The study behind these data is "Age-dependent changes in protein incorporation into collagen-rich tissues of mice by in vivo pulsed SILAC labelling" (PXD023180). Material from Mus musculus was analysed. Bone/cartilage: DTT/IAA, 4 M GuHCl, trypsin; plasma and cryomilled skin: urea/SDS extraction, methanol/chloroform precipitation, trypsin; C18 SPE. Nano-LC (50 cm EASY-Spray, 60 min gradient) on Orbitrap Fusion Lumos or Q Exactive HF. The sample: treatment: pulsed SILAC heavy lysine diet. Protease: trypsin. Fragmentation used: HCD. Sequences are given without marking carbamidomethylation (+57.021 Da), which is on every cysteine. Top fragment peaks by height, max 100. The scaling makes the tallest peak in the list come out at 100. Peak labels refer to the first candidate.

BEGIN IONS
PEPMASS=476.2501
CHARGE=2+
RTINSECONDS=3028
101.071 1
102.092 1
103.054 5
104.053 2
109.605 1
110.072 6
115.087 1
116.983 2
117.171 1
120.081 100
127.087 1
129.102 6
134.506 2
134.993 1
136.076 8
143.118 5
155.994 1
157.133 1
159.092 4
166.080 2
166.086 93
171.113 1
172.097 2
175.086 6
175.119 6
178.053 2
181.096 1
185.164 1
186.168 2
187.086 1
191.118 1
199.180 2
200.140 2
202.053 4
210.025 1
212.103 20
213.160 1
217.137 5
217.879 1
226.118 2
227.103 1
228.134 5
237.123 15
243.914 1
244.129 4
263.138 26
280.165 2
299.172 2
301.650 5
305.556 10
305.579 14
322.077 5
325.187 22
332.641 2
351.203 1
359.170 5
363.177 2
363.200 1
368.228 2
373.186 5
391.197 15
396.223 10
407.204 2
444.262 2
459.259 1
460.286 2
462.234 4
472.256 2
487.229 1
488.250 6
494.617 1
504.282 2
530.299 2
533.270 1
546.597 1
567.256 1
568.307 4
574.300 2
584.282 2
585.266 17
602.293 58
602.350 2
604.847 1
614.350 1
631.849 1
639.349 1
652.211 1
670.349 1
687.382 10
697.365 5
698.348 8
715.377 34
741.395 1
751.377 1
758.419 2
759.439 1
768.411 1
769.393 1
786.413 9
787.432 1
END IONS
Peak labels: {"y1": 166.086, "y2": 237.123, "b3": 228.134, "b4": 325.187, "b5": 488.250, "b7": 715.377, "b8": 786.413, "b7-H2O": 697.365, "b7-NH3": 698.348, "b8-NH3": 769.393, "a2": 101.071, "a3": 200.140, "a7": 687.382, "a8": 758.419, "int(AV-CO)": 143.118, "int(AV)": 171.113, "int(YV)": 263.138, "int(VQA)": 299.172, "int(YVQ)": 391.197, "int(VPYV)": 459.259, "int(YVQA)": 462.234, "imm F": 120.081, "imm Y": 136.076}
Putative peptide: GAVPYVQAF (highly likely)
Mods: none
Theoretical neutral mass: 950.4862 Da
Share of listed intensity explained: 57%
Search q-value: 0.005
Protein match: Adenylyl cyclase-associated protein 1 (Cap1, P40124)
Location: 38-46
Stretches of unproven order: G1-V3, V6-Q7